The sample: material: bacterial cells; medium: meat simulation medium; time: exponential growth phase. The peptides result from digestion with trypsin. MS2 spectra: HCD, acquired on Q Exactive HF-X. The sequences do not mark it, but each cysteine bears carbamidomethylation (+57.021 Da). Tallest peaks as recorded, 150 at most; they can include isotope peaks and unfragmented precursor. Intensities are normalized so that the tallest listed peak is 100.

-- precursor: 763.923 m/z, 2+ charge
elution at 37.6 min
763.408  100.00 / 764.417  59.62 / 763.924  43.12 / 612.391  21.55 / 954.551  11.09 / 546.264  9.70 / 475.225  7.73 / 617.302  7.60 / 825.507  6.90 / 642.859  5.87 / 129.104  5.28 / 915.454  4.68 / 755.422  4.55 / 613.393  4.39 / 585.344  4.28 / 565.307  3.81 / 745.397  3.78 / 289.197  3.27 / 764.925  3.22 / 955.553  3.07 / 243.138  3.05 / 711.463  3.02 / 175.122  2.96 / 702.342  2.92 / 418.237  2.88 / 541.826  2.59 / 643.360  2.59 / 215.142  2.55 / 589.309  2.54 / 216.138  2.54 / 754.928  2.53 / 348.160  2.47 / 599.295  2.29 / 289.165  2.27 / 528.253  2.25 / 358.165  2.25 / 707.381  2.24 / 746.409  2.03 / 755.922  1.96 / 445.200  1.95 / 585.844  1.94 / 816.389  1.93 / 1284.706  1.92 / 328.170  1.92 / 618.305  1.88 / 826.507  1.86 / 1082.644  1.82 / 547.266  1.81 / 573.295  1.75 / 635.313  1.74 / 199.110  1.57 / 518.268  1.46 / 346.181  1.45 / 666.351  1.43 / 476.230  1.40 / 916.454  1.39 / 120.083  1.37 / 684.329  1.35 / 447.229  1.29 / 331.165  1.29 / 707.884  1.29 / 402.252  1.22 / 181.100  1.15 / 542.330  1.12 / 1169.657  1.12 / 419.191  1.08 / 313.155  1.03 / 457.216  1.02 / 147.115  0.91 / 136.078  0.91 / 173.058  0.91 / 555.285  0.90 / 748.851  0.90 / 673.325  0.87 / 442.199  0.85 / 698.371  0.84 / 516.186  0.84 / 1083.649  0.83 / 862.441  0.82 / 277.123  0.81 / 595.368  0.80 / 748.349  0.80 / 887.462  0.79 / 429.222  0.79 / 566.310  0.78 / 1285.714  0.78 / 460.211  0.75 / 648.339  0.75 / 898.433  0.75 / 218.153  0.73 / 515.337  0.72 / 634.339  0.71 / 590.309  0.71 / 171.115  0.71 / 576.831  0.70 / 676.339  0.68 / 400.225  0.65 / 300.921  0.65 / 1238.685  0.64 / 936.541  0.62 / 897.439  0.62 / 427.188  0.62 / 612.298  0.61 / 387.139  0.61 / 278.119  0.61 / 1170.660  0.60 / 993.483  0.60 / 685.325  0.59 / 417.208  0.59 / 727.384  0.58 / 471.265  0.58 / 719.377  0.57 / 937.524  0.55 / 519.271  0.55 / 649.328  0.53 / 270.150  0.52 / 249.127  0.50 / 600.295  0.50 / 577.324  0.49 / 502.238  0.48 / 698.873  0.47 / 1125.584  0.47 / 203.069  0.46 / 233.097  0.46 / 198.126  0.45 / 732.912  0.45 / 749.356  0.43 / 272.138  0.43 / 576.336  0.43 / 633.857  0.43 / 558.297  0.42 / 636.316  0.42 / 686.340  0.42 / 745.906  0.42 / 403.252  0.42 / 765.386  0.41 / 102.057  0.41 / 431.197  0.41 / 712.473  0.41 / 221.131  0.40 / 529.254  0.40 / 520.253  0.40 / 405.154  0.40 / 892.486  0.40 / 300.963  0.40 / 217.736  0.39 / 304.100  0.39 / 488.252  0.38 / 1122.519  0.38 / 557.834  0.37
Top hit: LEDSKENVPLINR, probability 99%
Modifications: none | Formula: C65H111N19O23 | Theoretical neutral mass: 1525.8100 Da | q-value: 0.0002 | Observed mass: 1525.831 Da
Peaks accounted for: 763.924 p 2+ | 612.391 y5 | 954.551 y8 | 825.507 y7 | 642.859 y11 2+ | 915.454 b8 | 613.393 y5 iso1 | 585.344 y10 2+ | 955.553 y8 iso1 | 243.138 b2 | 711.463 y6 | 175.122 y1 | 702.342 b6 | 541.826 y9 2+ | 643.360 y11 2+ iso1 | 215.142 a2 | 216.138 int SK | 289.165 y2 | 358.165 b3 | 707.381 y12 2+ | 445.200 b4 | 585.844 y10 2+ iso1 | 816.389 b7 | 1284.706 y11 | 826.507 y7 iso1 | 1082.644 y9 | 573.295 b5 | 916.454 b8 iso1 | 684.329 b6-H2O | 331.165 int DSK | 707.884 y12 2+ iso1 | 402.252 y3 | 542.330 y9 2+ iso1 | 313.155 int DSK-H2O | 555.285 b5-H2O | 698.371 y12-H2O 2+ | 1083.649 y9 iso1 | 595.368 y5-NH3 | 887.462 a8 | 1285.714 y11 iso1 | 460.211 int EDSK | 898.433 b8-NH3 | 515.337 y4 | 634.339 y11-NH3 2+ | 576.831 y10-NH3 2+ | 1238.685 b11 | 936.541 y8-H2O | 897.439 b8-H2O | 427.188 b4-H2O | 417.208 a4 | 471.265 int KENV | 937.524 y8-NH3 | 698.873 y12-H2O 2+ iso1 | 1125.584 b10 | 203.069 int DS | 198.126 int SK-H2O | 272.138 y2-NH3 | 576.336 y10-H2O 2+ | 633.857 y11-H2O 2+ | 403.252 y3 iso1 | 102.057 imm(E)